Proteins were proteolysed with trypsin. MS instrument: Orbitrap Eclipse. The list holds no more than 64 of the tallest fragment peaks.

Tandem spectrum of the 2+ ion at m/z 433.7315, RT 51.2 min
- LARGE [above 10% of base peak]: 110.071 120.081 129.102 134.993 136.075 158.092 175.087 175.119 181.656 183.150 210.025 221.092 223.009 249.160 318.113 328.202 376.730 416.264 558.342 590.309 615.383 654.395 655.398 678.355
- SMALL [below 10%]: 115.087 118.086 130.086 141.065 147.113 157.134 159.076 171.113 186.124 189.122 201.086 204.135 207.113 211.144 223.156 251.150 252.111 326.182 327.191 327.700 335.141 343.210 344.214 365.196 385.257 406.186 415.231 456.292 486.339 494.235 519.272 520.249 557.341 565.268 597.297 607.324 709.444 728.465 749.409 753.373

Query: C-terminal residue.
R = arginine.

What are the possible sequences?
LYALAC[+57.0215]R (confident, 98%)

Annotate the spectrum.
590.31 = y5 | 136.08 = imm. Y | 175.12 = y1 | 249.16 = a2 | 158.09 = y1-NH3 | 519.27 = y4 | 753.37 = y6 | 406.19 = y3
Likely interfering peptide: LNHELAAV (2+, m/z 433.74): 118.09 = y1 | 189.12 = y2 | 365.20 = b3 | 494.24 = b4 | 607.32 = b5 | 678.36 = b6